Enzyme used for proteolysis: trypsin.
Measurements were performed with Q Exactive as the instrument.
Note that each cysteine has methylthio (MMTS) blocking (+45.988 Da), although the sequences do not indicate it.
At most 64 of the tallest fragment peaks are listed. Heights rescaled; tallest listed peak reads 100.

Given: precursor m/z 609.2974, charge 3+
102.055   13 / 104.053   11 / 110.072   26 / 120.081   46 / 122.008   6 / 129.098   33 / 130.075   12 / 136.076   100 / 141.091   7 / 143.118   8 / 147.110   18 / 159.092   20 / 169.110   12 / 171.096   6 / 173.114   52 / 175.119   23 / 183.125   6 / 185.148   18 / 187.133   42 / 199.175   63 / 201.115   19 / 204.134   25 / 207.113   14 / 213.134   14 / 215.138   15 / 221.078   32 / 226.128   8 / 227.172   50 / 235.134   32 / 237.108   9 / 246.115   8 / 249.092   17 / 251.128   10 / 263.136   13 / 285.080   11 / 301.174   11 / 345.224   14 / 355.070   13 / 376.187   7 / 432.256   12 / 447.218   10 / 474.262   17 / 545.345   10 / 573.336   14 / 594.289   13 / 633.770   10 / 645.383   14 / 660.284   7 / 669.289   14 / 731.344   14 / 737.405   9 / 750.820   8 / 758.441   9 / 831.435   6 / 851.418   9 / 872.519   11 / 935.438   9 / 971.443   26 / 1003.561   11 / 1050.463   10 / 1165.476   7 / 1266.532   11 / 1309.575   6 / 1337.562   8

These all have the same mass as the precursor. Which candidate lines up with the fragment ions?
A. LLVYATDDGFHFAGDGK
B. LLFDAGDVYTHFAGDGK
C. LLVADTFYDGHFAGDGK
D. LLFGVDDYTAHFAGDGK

A.

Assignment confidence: 99%
Fragment matches:
  110.072 H immonium
  120.081 F immonium
  136.076 Y immonium
  204.134 y2
  227.172 b2
  376.187 y4
  447.218 y5
  594.289 y6
  633.770 y12 2+
  660.284 y13-H2O 2+
  669.289 y13 2+
  731.344 y7
  750.820 y14 2+
  935.438 y9
  1050.463 y10
  1165.476 y11
  1266.532 y12
  1337.562 y13